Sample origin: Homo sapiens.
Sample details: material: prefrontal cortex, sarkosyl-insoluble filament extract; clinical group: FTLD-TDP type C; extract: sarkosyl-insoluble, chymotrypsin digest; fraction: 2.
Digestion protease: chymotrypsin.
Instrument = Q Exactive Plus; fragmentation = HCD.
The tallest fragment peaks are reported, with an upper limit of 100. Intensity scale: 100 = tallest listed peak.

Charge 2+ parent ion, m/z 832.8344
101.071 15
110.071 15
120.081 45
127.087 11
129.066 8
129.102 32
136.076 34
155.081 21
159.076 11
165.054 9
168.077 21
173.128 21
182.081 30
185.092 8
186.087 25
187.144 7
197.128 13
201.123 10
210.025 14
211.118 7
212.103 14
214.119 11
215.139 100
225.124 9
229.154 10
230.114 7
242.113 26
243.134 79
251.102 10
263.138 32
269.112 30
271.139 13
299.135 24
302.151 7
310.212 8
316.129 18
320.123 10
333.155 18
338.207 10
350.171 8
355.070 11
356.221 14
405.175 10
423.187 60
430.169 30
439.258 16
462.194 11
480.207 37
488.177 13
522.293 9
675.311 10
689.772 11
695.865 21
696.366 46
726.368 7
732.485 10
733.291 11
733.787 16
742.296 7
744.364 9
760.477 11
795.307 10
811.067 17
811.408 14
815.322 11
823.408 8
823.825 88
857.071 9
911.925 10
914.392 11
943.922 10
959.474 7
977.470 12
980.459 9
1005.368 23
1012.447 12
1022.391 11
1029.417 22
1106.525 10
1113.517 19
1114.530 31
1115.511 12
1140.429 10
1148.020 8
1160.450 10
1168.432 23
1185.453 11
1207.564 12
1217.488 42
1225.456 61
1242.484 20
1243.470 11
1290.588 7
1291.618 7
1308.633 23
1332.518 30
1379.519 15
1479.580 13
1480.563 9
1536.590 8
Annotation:
| m/z | ion |
|---|---|
| 182.08 | y1 |
| 269.11 | y2 |
| 423.19 | y4 |
| 480.21 | y5 |
| 914.39 | y8 |
| 1029.42 | y9 |
| 1160.45 | y10 |
| 1217.49 | y11 |
| 1332.52 | y12 |
| 1479.58 | y13 |
| 1536.59 | y14 |
| 186.09 | b2 |
| 333.16 | b3 |
| 1022.39 | b9 |
| 1185.45 | b10 |
| 1242.48 | b11 |
| 742.30 | b14++ |
| 251.10 | y2-H2O |
| 405.18 | y4-H2O |
| 462.19 | y5-H2O |
| 168.08 | b2-H2O |
| 316.13 | b3-NH3 |
| 430.17 | b4-H2O |
| 488.18 | b5-NH3 |
| 1005.37 | b9-NH3 |
| 1168.43 | b10-NH3 |
| 1225.46 | b11-NH3 |
| 1379.52 | b13-NH3 |
| 689.77 | b13-H2O++ |
| 733.29 | b14-H2O++ |
| 733.79 | b14-NH3++ |
| 101.07 | a1 |
| 823.83 | p-H2O++ |
| 127.09 | int(GP-CO) |
| 155.08 | int(GP) |
| 212.10 | int(GPG) |
| 242.11 | int(PGS) |
| 299.14 | int(GPGS) |
| 320.12 | int(GFN[Deamidated]) |
| 120.08 | immonium F |
| 136.08 | immonium Y |
Best hit: QGFN[Deamidated]GMDRDYGPGSY [very strong, 99%]
Error: -1.8 ppm | Bonds covered: 12 of 14 | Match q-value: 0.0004 | Protein: DBIRD complex subunit ZNF326 (ZNF326, Q5BKZ1)